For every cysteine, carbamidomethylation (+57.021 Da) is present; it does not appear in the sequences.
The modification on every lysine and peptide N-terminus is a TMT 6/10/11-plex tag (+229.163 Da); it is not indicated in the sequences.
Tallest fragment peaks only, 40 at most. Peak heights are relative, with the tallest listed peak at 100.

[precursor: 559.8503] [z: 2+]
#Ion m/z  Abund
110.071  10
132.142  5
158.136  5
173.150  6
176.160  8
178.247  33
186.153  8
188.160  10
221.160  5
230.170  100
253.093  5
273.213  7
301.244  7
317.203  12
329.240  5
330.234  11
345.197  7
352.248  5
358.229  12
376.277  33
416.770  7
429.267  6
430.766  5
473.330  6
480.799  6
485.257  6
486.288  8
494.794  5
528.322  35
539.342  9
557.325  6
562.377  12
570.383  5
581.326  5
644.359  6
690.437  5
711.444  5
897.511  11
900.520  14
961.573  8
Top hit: QAGASVK
Chance of being right: 0.99
Chemical formula: C43[13C]8H89N11[15N]2O14
Monoisotopic mass: 1117.6861 Da
Bonds covered: 6 of 6
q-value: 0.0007
Observed mass: 1117.686 Da
Order not shown by the fragments: none
Explained peaks:
m/z 376.277: y1
m/z 562.377: y3
m/z 690.437: y5
m/z 358.229: b1
m/z 429.267: b2
m/z 486.288: b3
m/z 557.325: b4
m/z 644.359: b5
m/z 330.234: a1
m/z 230.170: whole tag

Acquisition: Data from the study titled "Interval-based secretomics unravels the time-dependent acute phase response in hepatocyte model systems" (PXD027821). Species: Homo sapiens. Experimental condition: material: secretome (cell culture supernatant). Proteolytic enzyme: trypsin. The instrument was Q Exactive.